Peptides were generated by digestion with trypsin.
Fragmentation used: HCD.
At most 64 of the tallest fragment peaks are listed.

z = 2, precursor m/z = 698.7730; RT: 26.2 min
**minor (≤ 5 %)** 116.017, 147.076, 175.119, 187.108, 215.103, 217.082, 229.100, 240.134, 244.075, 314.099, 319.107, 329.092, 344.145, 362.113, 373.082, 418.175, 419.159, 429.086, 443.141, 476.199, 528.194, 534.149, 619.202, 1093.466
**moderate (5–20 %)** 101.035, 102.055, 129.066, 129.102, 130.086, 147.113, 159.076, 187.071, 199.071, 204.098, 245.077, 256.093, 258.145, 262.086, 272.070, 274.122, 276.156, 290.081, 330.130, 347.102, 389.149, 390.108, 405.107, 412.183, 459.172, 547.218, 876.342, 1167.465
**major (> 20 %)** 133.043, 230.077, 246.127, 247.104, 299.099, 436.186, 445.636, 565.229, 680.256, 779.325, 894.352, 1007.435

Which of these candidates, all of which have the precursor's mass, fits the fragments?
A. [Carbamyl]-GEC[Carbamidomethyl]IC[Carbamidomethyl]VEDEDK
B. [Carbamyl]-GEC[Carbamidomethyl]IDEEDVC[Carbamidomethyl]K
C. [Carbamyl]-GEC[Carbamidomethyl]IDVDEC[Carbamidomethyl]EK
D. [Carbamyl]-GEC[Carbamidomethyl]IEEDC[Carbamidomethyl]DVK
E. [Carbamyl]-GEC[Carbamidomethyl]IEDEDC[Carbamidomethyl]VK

[Carbamyl]-GEC[Carbamidomethyl]IDVDEC[Carbamidomethyl]EK, candidate C. b and y ions matched to peaks: 7 for A, 8 for B, 12 for C, 7 for D and 7 for E.

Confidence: 99%
Marked peaks: 101.035 (b_1+), 102.055 (imm. E), 129.102 (y_1-H2O+), 130.086 (y_1-NH3+), 133.043 (imm. C(cam)), 147.113 (y_1+), 187.108 (DV-CO internal), 215.103 (DV internal), 217.082 (DE-CO internal), 230.077 (b_2+), 245.077 (DE internal), 246.127 (C[Carbamidomethyl]I-CO internal), 258.145 (y_2-H2O+), 262.086 (EC[Carbamidomethyl]-CO internal), 272.070 (EC[Carbamidomethyl]-H2O internal), 274.122 (C[Carbamidomethyl]I internal), 276.156 (y_2+), 290.081 (EC[Carbamidomethyl] internal), 330.130 (DVD internal), 344.145 (VDE internal), 362.113 (a_3+), 389.149 (C[Carbamidomethyl]ID internal), 390.108 (b_3+), 405.107 (DEC[Carbamidomethyl] internal), 418.175 (y_3-H2O+), 419.159 (y_3-NH3+), 436.186 (y_3+), 459.172 (DVDE internal), 534.149 (DEC[Carbamidomethyl]E internal), 547.218 (y_4-H2O+), 565.229 (y_4+), 680.256 (y_5+), 779.325 (y_6+), 876.342 (y_7-H2O+), 894.352 (y_7+), 1007.435 (y_8+), 1167.465 (y_9+)